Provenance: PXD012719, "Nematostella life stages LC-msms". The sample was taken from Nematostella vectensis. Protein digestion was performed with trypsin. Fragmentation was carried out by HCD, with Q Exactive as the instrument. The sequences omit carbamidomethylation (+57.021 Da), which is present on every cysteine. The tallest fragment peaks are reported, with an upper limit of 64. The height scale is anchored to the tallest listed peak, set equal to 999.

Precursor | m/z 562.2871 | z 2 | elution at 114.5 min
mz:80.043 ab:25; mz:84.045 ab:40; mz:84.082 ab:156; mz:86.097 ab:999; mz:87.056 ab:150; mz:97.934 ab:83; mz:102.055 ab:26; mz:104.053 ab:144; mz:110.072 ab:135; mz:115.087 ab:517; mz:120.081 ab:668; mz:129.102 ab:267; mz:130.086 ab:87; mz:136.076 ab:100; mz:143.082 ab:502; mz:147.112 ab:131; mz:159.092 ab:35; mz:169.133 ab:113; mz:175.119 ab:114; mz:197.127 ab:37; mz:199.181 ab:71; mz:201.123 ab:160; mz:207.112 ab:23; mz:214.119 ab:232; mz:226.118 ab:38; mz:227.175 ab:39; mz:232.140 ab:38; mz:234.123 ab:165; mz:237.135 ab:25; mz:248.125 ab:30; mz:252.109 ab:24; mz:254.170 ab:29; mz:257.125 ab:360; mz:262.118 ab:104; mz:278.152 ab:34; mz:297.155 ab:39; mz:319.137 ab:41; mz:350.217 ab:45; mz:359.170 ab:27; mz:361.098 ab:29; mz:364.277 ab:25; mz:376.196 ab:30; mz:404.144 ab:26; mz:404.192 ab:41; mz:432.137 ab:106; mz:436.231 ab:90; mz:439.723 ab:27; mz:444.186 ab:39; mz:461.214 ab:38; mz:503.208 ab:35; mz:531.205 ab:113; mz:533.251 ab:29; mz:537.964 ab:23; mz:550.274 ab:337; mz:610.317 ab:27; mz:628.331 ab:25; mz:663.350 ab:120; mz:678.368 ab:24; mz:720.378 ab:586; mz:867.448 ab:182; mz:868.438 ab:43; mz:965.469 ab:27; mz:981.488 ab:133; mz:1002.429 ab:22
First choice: (carb)-VNFGINGFGR
Confidence in the match: 90%
Could also be: nothing close
Molecular formula: C50H74N16O14
Monoisotopic mass: 1122.5570 Da
Error: +2.3 ppm
Share of listed intensity explained: 64%
Bonds covered: 8 of 9
Protein: Glyceraldehyde-3-phosphate dehydrogenase (NEMVEDRAFT_v1g243086, A7S5Y2)
Location: 2-11
Protein's organism: Nematostella vectensis
Fragment assignments: L/I immonium at 86.097 | N immonium at 87.056 | a1 at 115.087 | F immonium at 120.081 | b1 at 143.082 | y1 at 175.119 | y2 at 232.140 | int(NF-CO) at 234.123 | b2 at 257.125 | int(NF) at 262.118 | int(NFG) at 319.137 | a3 at 376.196 | b3 at 404.192 | y4 at 436.231 | b4-NH3 at 444.186 | b4 at 461.214 | y5-NH3 at 533.251 | y5 at 550.274 | y7 at 720.378 | y8 at 867.448 | y9 at 981.488